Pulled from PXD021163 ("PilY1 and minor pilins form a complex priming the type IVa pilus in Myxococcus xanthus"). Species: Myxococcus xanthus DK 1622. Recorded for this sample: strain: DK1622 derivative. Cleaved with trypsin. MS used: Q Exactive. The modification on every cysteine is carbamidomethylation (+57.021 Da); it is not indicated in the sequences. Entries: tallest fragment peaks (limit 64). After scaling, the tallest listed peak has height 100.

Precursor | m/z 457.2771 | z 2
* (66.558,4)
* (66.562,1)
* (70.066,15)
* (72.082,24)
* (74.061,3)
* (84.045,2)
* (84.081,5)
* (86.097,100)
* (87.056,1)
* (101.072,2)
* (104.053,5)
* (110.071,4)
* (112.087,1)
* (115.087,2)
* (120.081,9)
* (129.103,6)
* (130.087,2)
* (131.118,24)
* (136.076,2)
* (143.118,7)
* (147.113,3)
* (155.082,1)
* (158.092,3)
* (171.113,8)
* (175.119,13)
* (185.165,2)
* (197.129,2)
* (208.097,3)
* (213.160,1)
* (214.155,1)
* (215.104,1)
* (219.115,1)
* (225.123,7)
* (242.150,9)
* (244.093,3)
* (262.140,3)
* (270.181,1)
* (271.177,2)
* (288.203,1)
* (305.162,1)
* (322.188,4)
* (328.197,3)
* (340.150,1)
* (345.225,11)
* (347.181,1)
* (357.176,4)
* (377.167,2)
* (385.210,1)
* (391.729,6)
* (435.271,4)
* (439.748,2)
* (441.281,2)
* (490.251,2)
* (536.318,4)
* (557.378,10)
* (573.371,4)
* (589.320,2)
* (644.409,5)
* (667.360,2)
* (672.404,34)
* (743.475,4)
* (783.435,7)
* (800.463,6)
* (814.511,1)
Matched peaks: 175.119: y1 +R, 288.203: y2 +L, 345.225: y3 +G, 557.378: y5 +VL, 672.404: y6 +D, 800.463: y7 +Q, 242.150: b2 +LQ, 357.176: b3 +D, 158.092: y1-NH3, 271.177: y2-NH3, 328.197: y3-NH3, 441.281: y4-NH3, 783.435: y7-NH3, 391.729: y7-H2O(2+), 225.123: b2-NH3, 340.150: b3-NH3, 214.155: a2, 143.118: int LG-CO, 171.113: int LG, 185.165: int VL-CO, 213.160: int VL, 215.104: int DV, 244.093: int QD, 270.181: int VLG, 385.210: int DVLG, 72.082: imm V, 84.045: imm Q-NH3, 86.097: imm L/I, 101.072: imm Q, 112.087: imm R-NH3
Top hit: LQDVLGLR
Confidence: 0.99
Alternative assignments: n/a
Modified residues: none; Elemental formula: C40H72N12O12; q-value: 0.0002; Precursor neutral mass: 912.540 Da